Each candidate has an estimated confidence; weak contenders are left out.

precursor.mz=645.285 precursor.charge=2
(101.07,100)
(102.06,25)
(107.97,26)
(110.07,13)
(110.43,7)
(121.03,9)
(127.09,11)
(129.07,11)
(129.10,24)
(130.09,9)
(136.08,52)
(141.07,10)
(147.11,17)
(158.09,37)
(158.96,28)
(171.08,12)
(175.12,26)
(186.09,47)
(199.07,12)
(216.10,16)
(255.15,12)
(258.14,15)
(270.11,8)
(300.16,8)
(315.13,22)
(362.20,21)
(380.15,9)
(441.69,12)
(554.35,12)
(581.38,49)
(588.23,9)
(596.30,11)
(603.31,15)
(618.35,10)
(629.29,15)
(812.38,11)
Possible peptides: {"[Carbamidomethyl]-AGEYTDYASQK": 0.80}
Assignments: 147.11 (y1) | 362.20 (y3) | 596.30 (y5) | 812.38 (y7) | 129.07 (b1) | 186.09 (b2) | 315.13 (b3) | 129.10 (y1-H2O) | 130.09 (y1-NH3) | 258.14 (y2-NH3) | 101.07 (a1) | 158.09 (a2) | 216.10 (internal SQ) | 380.15 (internal YTD) | 102.06 (imm. E) | 136.08 (imm. Y)

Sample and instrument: The digesting enzyme was trypsin.